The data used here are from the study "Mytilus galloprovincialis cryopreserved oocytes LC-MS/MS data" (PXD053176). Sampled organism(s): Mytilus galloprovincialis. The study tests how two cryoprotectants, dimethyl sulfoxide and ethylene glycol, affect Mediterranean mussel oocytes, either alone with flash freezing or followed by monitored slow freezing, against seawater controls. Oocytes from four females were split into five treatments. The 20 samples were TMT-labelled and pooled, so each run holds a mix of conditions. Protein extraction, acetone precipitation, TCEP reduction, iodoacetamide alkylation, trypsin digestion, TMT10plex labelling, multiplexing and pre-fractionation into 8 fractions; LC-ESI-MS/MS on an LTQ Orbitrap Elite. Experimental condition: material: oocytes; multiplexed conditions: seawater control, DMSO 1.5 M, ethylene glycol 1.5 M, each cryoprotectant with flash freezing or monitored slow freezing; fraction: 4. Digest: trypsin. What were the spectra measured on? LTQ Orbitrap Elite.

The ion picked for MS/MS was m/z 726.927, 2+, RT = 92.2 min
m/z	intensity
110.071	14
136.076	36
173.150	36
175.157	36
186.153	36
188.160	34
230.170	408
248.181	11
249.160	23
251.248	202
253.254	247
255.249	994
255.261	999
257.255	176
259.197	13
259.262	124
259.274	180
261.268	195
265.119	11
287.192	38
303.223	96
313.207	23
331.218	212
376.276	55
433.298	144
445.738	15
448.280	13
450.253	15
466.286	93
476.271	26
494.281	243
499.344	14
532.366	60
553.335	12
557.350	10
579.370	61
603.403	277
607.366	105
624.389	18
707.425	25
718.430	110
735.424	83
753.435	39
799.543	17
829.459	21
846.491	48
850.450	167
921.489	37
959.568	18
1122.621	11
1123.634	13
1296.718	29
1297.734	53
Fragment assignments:
376.276: y1
433.298: y2
532.366: y3
603.403: y4
718.430: y5
846.491: y6
959.568: y7
331.218: b1
494.281: b2
607.366: b3
735.424: b4
850.450: b5
921.489: b6
829.459: y6-17
476.271: b2-18
303.223: a1
466.286: a2
579.370: a3
707.425: a4
136.076: imm. Y
230.170: intact tag
Top candidate: (tmt)-TYIQDAVGK(tmt)
Match confidence: 99%
Modifications: a TMT 6/10/11-plex tag on the N-terminus and a TMT 6/10/11-plex tag on K9; Calculated mass: 1451.8390 Da; Explained intensity: 39%; Backbone bonds with an ion: 8 of 8; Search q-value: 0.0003; Protein: Uncharacterized protein (MGAL_10B055462, A0A8B6GZE3); Protein positions: 287-295; Order not shown by the fragments: none